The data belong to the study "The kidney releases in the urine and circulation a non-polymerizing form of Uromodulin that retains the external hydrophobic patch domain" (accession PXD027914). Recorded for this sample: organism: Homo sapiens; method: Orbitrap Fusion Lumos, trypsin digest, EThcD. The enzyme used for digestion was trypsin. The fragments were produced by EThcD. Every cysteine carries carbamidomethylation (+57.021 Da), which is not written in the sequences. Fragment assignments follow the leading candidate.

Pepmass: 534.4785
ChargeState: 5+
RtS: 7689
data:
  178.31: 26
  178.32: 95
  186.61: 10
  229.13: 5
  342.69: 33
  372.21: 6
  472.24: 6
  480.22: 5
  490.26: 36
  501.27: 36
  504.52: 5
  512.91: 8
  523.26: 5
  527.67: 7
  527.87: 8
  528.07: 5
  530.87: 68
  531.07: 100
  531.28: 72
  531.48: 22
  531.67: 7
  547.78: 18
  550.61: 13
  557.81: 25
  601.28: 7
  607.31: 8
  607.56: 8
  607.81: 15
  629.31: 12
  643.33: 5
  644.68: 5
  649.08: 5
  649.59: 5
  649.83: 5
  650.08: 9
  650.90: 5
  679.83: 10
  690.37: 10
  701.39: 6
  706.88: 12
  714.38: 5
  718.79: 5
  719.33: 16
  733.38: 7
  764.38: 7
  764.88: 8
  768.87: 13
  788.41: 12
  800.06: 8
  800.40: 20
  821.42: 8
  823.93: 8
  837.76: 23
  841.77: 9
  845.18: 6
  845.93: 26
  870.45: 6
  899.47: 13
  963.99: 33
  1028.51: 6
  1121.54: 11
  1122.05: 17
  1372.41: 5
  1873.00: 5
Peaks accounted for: 372.21: y9+++ | 472.24: c4 | 490.26: c8++ | 501.27: y8++ | 530.87: precursor-H2O^5 | 531.07: precursor-NH3^5 | 531.28: precursor-NH3^5 M+1 | 531.48: precursor-NH3^5 M+2 | 531.67: precursor-NH3^5 M+3 | 547.78: c9++ | 557.81: y9++ | 601.28: c5 | 629.31: c10++ | 644.68: z16+++ | 679.83: c11++ | 690.37: z17+++ | 706.88: z12++ | 719.33: b12-H2O++ | 733.38: z18+++ | 768.87: b13-H2O++ | 788.41: z13++ | 800.06: c20+++ | 800.40: c20+++ M+1 | 837.76: c21+++ | 841.77: z21+++ | 845.93: z14++ | 870.45: y7-H2O | 899.47: c15++ | 963.99: c16++ | 1028.51: c17++ | 1121.54: c19++ | 1122.05: c19++ M+1
Candidates, best first:
#1 ELPDEHLKDYTNVIIEEADRLR (prob. 99%)
Modifications: none
Elemental formula: C116H186N32O40
Monoisotopic mass: 2667.3504 Da
Mass error: +2.1 ppm
Explained intensity: 66%
Cleavages seen: 16 of 21
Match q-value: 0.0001
Residues whose order the peaks leave open: L2-D4, L7-K8, N12-V13, A18-D19